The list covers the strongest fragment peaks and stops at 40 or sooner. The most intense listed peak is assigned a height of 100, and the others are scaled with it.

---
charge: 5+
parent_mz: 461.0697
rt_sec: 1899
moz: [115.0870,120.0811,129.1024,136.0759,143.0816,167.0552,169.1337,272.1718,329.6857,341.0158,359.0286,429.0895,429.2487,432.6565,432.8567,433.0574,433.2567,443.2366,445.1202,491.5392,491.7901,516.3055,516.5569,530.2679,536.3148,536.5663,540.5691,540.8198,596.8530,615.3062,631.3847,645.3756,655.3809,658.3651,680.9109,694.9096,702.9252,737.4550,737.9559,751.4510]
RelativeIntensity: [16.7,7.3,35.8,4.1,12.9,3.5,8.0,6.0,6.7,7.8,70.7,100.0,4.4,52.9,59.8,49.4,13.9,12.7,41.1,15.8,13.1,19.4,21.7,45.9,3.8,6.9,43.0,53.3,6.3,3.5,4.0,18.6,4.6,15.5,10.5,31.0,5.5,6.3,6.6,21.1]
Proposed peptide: AAPVQQPRTRAALAVLKSGNPR (confidence 0.60)
Measured neutral mass: 2300.312 Da
Ion assignments: 272.1718 y2; 443.2366 y4; 530.2679 y5; 658.3651 y6; 329.6857 y6(2+); 432.6565 y20(5+); 143.0816 b2; 115.0870 a2; 432.8567 y20(5+) M+1; 433.0574 y20(5+) M+2; 433.2567 y20(5+) M+3

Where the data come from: Organism: Homo sapiens. Peptides were generated by digestion with trypsin. Fragmentation used: HCD.